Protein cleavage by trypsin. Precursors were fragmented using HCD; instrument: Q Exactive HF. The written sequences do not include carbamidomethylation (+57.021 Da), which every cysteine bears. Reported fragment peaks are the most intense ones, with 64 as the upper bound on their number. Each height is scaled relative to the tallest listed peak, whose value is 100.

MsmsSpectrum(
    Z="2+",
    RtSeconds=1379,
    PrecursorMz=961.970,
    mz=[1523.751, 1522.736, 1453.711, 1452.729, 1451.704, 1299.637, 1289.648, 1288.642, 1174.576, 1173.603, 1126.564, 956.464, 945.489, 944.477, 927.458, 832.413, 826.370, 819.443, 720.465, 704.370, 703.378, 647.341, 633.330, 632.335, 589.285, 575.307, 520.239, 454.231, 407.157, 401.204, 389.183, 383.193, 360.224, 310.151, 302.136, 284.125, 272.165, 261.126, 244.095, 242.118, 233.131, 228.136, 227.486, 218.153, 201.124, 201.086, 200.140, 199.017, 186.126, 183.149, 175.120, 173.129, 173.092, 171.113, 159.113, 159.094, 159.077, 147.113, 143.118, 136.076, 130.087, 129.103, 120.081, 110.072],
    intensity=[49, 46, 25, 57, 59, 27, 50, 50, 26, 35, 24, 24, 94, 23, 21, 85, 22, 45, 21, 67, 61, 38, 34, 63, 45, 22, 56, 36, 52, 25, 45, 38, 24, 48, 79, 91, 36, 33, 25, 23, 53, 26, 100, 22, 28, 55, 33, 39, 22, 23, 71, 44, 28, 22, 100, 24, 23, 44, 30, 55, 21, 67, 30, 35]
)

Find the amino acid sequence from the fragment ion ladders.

At charge 2+, a precursor m/z of 961.970 gives a neutral mass of 1921.925 Da.

y series | from C-terminus | start H2O + H+ (19.018):
y1 147.113: +128.095 = K
y2 218.153: +71.040 = A
y4 360.224: +142.071 = a gap consistent with A + A
y6 575.307: +215.083 = possibly N + T, or Q + S (order not shown)
y7 632.335: +57.028 = G
y8 703.378: +71.043 = A
y9 832.413: +129.035 = E
y10 945.489: +113.076 = L/I
y12 1173.603: +228.114 = possibly D + L/I, or E + V (order not shown)
y13 1288.642: +115.039 = D
y14 1451.704: +163.062 = Y
y15 1522.736: +71.032 = A
Difference between MH+ and the last y ion: 400.20 = a stretch of undetermined residues

b fragments, read from the N-terminus, starting with one proton (1.007):
b2 201.086: +200.079 = possibly A + E (order not shown)
b3 302.136: +101.050 = T
b4 401.204: +99.068 = V

Together the steps give <gap 200.079>TVAYD<gap 228.114>LEAG<gap 215.083><gap 142.071>AK, with each open stretch written as its mass. Mass does not tell L from I, so L stands for either.

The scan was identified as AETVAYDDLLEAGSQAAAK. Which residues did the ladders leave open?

The gap of 200.079 is AE, calculated 200.080.
The gap of 228.114 is DL, calculated 228.111.
The gap of 215.083 is SQ, calculated 215.091.
The gap of 142.071 is AA, calculated 142.074.
Its calculated mass is 1921.927 Da, and the precursor gives 1921.925.

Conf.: firm, 99%
Fragment annotation: y1-H2O = 129.10 | y1-NH3 = 130.09 | Imm-Y = 136.08 | internal VA-CO = 143.12 | y1 = 147.11 | internal VA = 171.11 | a2 = 173.09 | y2-H2O = 200.14 | b2 = 201.09 | y2-NH3 = 201.12 | y2 = 218.15 | y3-NH3 = 272.17 | b3-H2O = 284.13 | b3 = 302.14 | y4 = 360.22 | b4-H2O = 383.19 | b4 = 401.20 | b5-H2O = 454.23 | y6 = 575.31 | y7 = 632.34 | y8 = 703.38 | y9 = 832.41 | y10 = 945.49 | y12 = 1173.60 | y13 = 1288.64 | y13 isotope = 1289.65 | y14 = 1451.70 | y15 = 1522.74 | y15 isotope = 1523.75